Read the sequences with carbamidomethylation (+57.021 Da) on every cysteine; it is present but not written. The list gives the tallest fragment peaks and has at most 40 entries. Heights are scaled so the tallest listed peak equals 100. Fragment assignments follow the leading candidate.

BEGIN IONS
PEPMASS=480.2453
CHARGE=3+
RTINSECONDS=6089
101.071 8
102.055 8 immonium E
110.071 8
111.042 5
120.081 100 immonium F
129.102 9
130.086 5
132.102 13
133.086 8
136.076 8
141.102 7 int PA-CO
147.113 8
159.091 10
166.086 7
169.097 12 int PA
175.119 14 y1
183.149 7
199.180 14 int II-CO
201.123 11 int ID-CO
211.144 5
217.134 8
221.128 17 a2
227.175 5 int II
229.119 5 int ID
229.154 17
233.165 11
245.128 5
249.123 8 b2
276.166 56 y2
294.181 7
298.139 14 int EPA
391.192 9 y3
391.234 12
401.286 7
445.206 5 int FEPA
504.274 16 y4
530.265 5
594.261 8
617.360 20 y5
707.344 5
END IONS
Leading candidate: TFEPAEFIIDTR
Estimated confidence: 0.99
Calculated monoisotopic mass: 1437.7140 Da; Precursor error: +0.1 ppm; Intensity explained: 63%; Bonds covered: 6 of 11; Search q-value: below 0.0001; Source protein: Filamin-A isoform X1 (flna, A0A8M3AYA1); Protein's organism: Danio rerio

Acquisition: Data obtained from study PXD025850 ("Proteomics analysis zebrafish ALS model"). Organism: Danio rerio. The sample: material: whole larvae; time: 6 days post fertilization. Digested with trypsin. Tandem mass spectra were obtained on Q Exactive.